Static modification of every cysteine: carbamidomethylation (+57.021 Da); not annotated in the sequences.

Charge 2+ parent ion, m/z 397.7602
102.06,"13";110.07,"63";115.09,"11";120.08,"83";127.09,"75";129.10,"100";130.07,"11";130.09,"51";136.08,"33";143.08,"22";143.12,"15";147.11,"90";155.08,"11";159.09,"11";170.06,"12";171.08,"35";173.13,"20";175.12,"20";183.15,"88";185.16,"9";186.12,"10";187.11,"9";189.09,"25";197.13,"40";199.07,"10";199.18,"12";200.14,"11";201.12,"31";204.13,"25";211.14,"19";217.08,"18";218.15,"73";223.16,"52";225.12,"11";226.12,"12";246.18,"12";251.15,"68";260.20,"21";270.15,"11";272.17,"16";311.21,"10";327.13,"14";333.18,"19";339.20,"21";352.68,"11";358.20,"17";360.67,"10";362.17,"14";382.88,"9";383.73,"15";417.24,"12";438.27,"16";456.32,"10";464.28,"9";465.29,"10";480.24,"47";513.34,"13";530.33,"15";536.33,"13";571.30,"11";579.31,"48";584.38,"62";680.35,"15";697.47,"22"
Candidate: PIAGPLVK - 99%
Modifications: none
Elemental formula: C38H67N9O9
Calculated mass: 793.5062 Da
Mass error: -0.4 ppm
Bond coverage: 6 of 7
Observed mass: 793.506 Da
Stretches of unproven order: P5-L6
Ions assigned: 129.10 (y1-H2O+) | 130.09 (y1-NH3+) | 147.11 (y1+) | 183.15 (a2+) | 211.14 (b2+) | 226.12 (internal AGP) | 246.18 (y2+) | 311.21 (a4+) | 339.20 (b4+) | 456.32 (y4+) | 513.34 (y5+) | 584.38 (y6+) | 697.47 (y7+)

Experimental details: Digestion was done with trypsin. Fragmented using HCD.